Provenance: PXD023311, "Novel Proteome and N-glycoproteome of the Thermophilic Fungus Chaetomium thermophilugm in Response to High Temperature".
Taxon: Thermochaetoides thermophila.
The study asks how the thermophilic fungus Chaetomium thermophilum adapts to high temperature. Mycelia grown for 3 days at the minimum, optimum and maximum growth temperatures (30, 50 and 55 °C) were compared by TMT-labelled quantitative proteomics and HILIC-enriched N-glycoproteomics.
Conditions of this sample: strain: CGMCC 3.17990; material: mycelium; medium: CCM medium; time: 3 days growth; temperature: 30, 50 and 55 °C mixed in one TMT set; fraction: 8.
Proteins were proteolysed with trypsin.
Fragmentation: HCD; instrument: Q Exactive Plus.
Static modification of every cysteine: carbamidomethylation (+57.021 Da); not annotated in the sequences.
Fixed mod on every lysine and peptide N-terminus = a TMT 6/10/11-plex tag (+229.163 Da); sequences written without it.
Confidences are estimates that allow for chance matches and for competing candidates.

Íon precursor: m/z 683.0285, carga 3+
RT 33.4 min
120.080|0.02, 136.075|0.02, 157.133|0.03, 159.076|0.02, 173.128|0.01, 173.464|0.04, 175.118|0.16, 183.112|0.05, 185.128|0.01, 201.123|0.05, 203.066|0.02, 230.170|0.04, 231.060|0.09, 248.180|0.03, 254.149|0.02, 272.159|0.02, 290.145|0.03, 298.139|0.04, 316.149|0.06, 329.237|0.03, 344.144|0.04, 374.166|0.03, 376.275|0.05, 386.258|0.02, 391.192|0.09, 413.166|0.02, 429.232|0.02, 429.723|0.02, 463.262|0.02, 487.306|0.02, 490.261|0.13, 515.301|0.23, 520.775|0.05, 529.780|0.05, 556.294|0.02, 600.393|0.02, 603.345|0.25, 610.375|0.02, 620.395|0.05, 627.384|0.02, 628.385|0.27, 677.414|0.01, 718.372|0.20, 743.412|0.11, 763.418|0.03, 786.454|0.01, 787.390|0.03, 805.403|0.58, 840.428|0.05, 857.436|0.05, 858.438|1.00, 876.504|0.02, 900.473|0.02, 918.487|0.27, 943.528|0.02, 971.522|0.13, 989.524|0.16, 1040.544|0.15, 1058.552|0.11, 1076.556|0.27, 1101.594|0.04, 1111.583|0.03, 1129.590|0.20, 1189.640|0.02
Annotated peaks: int AL-28 157.13 | int SA 159.08 | int IS-28 173.13 | y1 175.12 | int IS-18 183.11 | int AL 185.13 | int IS 201.12 | int SD 203.07 | whole tag 230.17 | int N[Deamidated]D 231.06 | int ISA-18 254.15 | int ISA 272.16 | y2 290.15 | int DIS-18 298.14 | int DIS 316.15 | b1 329.24 | int LN[Deamidated]D 344.14 | y3-17 374.17 | b2 386.26 | y3 391.19 | int LSDL 429.23 | a3 487.31 | y4 490.26 | b3 515.30 | y10-18^2+ 529.78 | a4 600.39 | y5 603.35 | b4-18 610.38 | b4 628.39 | y6 718.37 | b5 743.41 | y7-18 787.39 | y7 805.40 | b6-18 840.43 | b6 858.44 | y8-18 900.47 | y8 918.49 | a7 943.53 | b7 971.52 | y9 989.52 | b8-18 1040.54 | b8 1058.55 | y10 1076.56 | a9 1101.59 | b9-18 1111.58 | b9 1129.59 | y11 1189.64
Sequence: VGELN[Deamidated]DISALSDLVTDR
Match confidence: near certain, 99%
Elemental formula: C84[13C]4H148N21[15N]O33 | Theoretical neutral mass: 2046.0684 Da | Explained intensity: 91% | Backbone bonds with an ion: 16 of 16 | From protein: acetylornithine transaminase (CTHT_0015760, G0S227) | Protein positions: 219-235 | Protein's organism: Chaetomium thermophilum | Order taken from the database: none